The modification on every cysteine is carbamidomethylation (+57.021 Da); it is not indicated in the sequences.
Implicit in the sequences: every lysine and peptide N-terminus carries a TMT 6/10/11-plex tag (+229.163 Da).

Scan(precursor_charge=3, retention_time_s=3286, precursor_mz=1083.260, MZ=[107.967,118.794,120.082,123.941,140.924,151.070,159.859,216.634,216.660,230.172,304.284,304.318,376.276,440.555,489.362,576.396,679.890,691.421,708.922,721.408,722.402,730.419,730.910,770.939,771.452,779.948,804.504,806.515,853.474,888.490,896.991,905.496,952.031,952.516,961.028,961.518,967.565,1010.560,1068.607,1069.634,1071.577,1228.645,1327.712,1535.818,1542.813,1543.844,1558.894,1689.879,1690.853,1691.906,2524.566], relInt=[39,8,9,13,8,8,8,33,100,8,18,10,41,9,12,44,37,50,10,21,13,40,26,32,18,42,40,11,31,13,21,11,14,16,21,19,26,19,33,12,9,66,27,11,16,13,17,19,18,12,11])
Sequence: KVNAEGSVDTVFSQVCTYLDSLK [99%]
Modified residues: only the fixed ones
Formula: C135[13C]12H238N31[15N]3O45S
Theoretical neutral mass: 3246.7415 Da
Matched intensity: 61%
Cleavages seen: 14 of 22
Observed mass: 3246.758 Da
Peaks accounted for:
F immonium 120.082
whole tag 230.172
y1+ 376.276
y2+ 489.362
y3+ 576.396
b9++ 679.890
y4+ 691.421
b10-H2O++ 721.408
b10++ 730.419
b11-H2O++ 770.939
b11++ 779.948
y5+ 804.504
b12++ 853.474
b13-NH3++ 888.490
b13++ 896.991
b14-H2O++ 952.031
b14-NH3++ 952.516
b14++ 961.028
y6+ 967.565
b15++ 1010.560
y7+ 1068.607
y8+ 1228.645
y9+ 1327.712
y11+ 1542.813
b11+ 1558.894
y12+ 1689.879

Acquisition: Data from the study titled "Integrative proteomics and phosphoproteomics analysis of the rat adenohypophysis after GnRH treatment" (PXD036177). The sample comes from Rattus norvegicus. Sample conditions: material: adenohypophysis; multiplexed conditions: negative control and GnRH (gonadorelin) treated. Proteins were cut into peptides with trypsin. Note that the data were acquired on Q Exactive HF with HCD fragmentation.